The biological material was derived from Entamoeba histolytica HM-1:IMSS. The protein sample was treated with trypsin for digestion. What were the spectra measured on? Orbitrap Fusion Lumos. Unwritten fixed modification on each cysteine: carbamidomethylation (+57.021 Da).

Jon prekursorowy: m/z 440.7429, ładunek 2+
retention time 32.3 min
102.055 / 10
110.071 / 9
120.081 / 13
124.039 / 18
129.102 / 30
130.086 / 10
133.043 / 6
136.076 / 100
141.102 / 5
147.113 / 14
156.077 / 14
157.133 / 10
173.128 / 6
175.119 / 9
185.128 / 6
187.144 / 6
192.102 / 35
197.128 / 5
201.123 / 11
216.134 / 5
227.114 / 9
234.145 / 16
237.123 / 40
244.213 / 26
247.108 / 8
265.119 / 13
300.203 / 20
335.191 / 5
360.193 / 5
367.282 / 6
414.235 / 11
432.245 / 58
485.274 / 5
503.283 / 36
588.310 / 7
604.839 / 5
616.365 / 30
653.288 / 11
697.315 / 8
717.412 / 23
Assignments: y1 = 147.113; y2 = 234.145; y3 = 335.191; y4 = 432.245; y5 = 503.283; y6 = 616.365; y7 = 717.412; b2 = 265.119; y1-H2O = 129.102; y1-NH3 = 130.086; y2-H2O = 216.134; y4-H2O = 414.235; y5-H2O = 485.274; b2-H2O = 247.108; b3-H2O = 360.193; a2 = 237.123; internal-IA-CO = 157.133; internal-IA = 185.128; imm(Y) = 136.076
Likeliest peptide: YTIAPTSK - 0.99
Modified residues: none; Formula: C40H65N9O13; Error: +1.2 ppm; Share of listed intensity explained: 64%; Backbone bonds with an ion: 7 of 7